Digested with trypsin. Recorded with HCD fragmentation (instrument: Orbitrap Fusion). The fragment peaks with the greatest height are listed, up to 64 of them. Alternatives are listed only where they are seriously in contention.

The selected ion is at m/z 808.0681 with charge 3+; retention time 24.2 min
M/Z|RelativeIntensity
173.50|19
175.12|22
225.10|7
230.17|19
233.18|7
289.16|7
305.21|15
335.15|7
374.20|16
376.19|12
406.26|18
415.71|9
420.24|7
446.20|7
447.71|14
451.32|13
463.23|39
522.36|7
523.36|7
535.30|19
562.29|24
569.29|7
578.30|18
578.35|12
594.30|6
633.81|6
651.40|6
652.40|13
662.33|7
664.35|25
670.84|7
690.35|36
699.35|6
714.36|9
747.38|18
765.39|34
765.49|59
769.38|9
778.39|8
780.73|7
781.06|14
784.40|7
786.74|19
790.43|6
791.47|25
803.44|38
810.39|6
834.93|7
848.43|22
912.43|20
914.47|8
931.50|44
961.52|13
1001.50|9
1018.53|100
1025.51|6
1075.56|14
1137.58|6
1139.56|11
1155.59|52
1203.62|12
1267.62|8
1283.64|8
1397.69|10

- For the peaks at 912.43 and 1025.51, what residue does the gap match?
  The separation is 113.08, consistent with leucine or isoleucine (L/I) at residue mass 113.08.

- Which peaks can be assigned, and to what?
  175.12,y1 +R
289.16,y2 +N
376.19,y3 +S
463.23,y4 +S
562.29,y5 +V
690.35,y6 +Q
803.44,y7 +L
931.50,y8 +Q
1018.53,y9 +S
1155.59,y10 +H
578.30,y10^2
1283.64,y11 +Q
1397.69,y12 +N
699.35,y12^2
406.26,b1 +[+304.2071]-T
535.30,b2 +E
664.35,b3 +E
765.39,b4 +T
912.43,b5 +M[+15.9949]
1025.51,b6 +L
1139.56,b7 +N
1267.62,b8 +Q
810.39,b11^2 +HSQ
446.20,y4-NH3
914.47,y8-NH3
1001.50,y9-NH3
1137.58,y10-H2O
569.29,y10-H2O^2
633.81,y11-NH3^2
747.38,b4-H2O
848.43,b5-CH4SO
961.52,b6-CH4SO
1075.56,b7-CH4SO
1203.62,b8-CH4SO
786.74,p-CH4SO^3
225.10,internal HS
305.21,cleaved tag

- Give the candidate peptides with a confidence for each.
  [+304.2071]-TEETM[+15.9949]LNQHSQLQVSSNR
Estimated probability: 0.99
Alternatives: none

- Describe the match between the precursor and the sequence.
  Against the calculated m/z of 808.0699, the error is -2.2 ppm.

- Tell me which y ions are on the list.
  y1, y2, y3, y4, y5, y6, y7, y8, y9, y10, y11 and y12.

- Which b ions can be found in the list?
  b1, b2, b3, b4, b5, b6, b7, b8 and b11.